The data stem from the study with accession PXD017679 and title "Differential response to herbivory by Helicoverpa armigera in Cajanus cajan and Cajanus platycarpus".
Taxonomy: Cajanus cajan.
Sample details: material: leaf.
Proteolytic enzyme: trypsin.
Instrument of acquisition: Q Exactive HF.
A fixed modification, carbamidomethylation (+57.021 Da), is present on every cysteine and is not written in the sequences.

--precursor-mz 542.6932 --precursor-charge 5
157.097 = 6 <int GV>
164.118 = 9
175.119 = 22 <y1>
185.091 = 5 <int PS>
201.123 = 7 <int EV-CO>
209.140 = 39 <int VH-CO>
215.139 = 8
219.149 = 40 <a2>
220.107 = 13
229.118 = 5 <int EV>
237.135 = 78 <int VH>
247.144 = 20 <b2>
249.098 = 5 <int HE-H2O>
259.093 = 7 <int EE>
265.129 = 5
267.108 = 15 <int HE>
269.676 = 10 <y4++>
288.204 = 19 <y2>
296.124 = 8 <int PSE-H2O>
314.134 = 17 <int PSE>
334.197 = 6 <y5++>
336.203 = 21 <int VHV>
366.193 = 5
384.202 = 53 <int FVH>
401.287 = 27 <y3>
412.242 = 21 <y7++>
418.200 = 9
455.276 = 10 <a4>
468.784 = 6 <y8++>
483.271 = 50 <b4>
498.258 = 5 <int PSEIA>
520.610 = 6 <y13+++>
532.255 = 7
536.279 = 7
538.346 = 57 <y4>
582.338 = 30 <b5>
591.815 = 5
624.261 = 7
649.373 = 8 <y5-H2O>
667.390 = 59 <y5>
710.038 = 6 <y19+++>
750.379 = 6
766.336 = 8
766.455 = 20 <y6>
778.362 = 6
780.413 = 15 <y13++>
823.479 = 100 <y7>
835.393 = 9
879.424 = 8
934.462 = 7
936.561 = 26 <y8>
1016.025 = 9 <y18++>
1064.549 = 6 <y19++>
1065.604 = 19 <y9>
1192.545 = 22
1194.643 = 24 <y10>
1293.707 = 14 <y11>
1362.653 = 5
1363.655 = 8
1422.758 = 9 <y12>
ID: VFVHVPSEIAAHEVEEIGVEHLLR - confident, 98%
Mods: none; Formula: C123H193N33O36; Precursor mass error: +0.4 ppm; Explained intensity: 85%; Bond coverage: 17 of 23; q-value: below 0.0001; Neutral mass: 2708.430 Da; Residues the ladder does not order: V1-F2, V3-H4, S7-A11